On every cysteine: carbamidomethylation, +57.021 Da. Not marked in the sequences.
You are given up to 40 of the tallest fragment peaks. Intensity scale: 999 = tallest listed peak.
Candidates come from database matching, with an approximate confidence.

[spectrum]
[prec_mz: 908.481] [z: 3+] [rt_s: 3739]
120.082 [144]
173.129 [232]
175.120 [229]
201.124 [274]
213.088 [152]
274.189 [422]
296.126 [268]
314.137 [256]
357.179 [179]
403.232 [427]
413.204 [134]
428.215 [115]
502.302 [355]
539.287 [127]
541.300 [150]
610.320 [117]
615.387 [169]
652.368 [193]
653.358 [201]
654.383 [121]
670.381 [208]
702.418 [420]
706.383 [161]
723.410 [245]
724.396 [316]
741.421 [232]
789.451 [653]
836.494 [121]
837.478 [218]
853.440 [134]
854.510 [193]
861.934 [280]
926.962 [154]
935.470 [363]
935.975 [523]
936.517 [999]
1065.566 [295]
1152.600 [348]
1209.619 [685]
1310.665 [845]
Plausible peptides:
  SIIENLAIFPDTVTGSEFSSLVEVR (confidence 99%)
Modifications: none; Neutral mass: 2722.421 Da
Fragment matches: 120.08 imm(F), 173.13 a2, 175.12 y1, 201.12 b2, 213.09 PD internal, 274.19 y2, 296.13 PDT-H2O internal, 314.14 PDT internal, 357.18 IEN internal, 403.23 y3, 413.20 PDTV internal, 428.22 ENLA internal, 502.30 y4, 539.29 b5-H2O, 615.39 y5, 652.37 b6-H2O, 653.36 b6-NH3, 670.38 b6, 702.42 y6, 723.41 b7-H2O, 724.40 b7-NH3, 741.42 b7, 789.45 y7, 836.49 b8-H2O, 837.48 b8-NH3, 854.51 b8, 861.93 y16^2+, 926.96 y17-NH3^2+, 935.47 y17^2+, 935.98 y17^2+ isotope, 936.52 y8, 1065.57 y9, 1152.60 y10, 1209.62 y11, 1310.67 y12

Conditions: The sample was prepared from Homo sapiens. Fragmentation: HCD.